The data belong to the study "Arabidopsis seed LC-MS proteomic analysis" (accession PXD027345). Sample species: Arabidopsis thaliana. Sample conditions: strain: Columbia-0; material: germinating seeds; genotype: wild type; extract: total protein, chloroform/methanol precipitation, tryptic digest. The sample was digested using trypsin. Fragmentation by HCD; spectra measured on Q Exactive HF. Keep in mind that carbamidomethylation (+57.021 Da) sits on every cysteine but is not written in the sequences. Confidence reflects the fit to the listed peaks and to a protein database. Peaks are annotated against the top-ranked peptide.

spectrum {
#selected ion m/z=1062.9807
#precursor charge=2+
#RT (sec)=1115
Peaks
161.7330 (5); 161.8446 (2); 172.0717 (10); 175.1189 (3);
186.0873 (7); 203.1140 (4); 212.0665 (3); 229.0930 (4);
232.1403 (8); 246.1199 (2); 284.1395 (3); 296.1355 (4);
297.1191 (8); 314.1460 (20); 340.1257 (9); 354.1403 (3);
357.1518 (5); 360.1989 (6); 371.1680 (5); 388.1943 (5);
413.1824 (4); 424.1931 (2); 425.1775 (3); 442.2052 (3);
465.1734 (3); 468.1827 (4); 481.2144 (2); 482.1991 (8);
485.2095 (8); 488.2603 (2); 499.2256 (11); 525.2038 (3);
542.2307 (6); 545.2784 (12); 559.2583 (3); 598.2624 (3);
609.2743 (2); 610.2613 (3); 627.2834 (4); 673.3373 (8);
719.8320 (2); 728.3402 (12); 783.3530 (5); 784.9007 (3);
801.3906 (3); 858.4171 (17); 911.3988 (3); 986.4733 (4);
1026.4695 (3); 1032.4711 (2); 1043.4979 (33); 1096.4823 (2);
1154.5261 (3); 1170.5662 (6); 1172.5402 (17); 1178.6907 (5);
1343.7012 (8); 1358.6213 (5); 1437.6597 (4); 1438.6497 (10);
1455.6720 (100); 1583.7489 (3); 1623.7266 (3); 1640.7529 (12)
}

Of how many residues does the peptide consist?
A total of 19 residues.

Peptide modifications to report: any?
Yes, report carbamylation on the N-terminus.

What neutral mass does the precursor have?
The neutral mass is 2123.947 Da, from (m/z − 1.00728) × 2.

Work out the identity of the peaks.
175.1189 -> y1, 232.1403 -> y2, 360.1989 -> y3, 488.2603 -> y4, 545.2784 -> y5, 673.3373 -> y6, 801.3906 -> y7, 858.4171 -> y8, 986.4733 -> y9, 1043.4979 -> y10, 1172.5402 -> y11, 1358.6213 -> y12, 1455.6720 -> y13, 728.3402 -> y13^2, 1640.7529 -> y15, 172.0717 -> b1, 229.0930 -> b2, 357.1518 -> b3, 485.2095 -> b4, 542.2307 -> b5, 1026.4695 -> y10-NH3, 1154.5261 -> y11-H2O, 1437.6597 -> y13-H2O, 1438.6497 -> y13-NH3, 719.8320 -> y13-NH3^2, 1623.7266 -> y15-NH3, 212.0665 -> b2-NH3, 340.1257 -> b3-NH3, 468.1827 -> b4-NH3, 525.2038 -> b5-NH3, 186.0873 -> GQ internal, 284.1395 -> PW internal, 314.1460 -> GQQ internal, 371.1680 -> GQQG internal, 413.1824 -> PWE internal, 442.2052 -> QQGQ internal, 598.2624 -> PWEGQ internal

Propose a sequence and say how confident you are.
[+43.0058]-QGQQGQPWEGQGQQGQQGR (0.85)

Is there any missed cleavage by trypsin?
There are none.

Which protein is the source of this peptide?
12S seed storage protein CRC (CRC, Q96318), residues 136 to 154 (shared; other genes: 2).

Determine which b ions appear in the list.
b1, b2, b3, b4 and b5.

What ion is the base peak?
m/z 1455.6720 is labelled y13, which refers to the last 13 residues (PWEGQGQQGQQGR), charge 1+.